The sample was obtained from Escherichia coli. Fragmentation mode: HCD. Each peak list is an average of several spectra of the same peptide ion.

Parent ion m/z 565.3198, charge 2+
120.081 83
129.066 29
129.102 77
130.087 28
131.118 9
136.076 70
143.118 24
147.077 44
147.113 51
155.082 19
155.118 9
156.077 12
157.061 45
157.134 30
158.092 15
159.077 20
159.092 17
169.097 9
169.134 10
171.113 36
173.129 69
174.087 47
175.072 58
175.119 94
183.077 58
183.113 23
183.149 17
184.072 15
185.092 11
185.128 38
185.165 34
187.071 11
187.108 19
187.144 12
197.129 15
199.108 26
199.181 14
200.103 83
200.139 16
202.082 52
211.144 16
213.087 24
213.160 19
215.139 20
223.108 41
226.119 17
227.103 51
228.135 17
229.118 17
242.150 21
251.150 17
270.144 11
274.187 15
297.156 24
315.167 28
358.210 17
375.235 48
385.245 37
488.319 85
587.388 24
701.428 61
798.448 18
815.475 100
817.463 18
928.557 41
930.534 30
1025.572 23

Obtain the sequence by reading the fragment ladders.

From precursor m/z 565.3198 and charge 2+, the neutral mass comes to 1128.625 Da.

y series, C-terminal residue first, counted from water plus a proton (19.018):
y1 175.119: +156.101 = R
y2 274.187: +99.068 = V
y3 375.235: +101.048 = T
y4 488.319: +113.084 = L/I
y5 587.388: +99.069 = V
y6 701.428: +114.040 = N
y7 815.475: +114.047 = N
y8 928.557: +113.082 = L/I
Taking the last y ion from MH+ leaves 201.08 = a gap that fits N + S (order open)

b-ion series, N-terminus onward, starting at 1.007 (a proton):
b2 202.082: +201.075 = a gap that fits N + S (order open)
b3 315.167: +113.085 = L/I

From these steps alone: (201.075 Da)LNNVLTVR. Any L could be I.

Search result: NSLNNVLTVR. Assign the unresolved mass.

NS weighs 201.075, for the gap of 201.075.
The peptide's calculated mass is 1128.625 Da.

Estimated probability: 99%
Explained peaks: {"y1+": 175.12, "y2+": 274.19, "y3+": 375.24, "y4+": 488.32, "y5+": 587.39, "y6+": 701.43, "y7+": 815.48, "y8+": 928.56, "b2+": 202.08, "b3+": 315.17, "y1-NH3+": 158.09, "y3-NH3+": 358.21, "y7-NH3+": 798.45, "b2-H2O+": 184.07, "b3-H2O+": 297.16, "a2+": 174.09}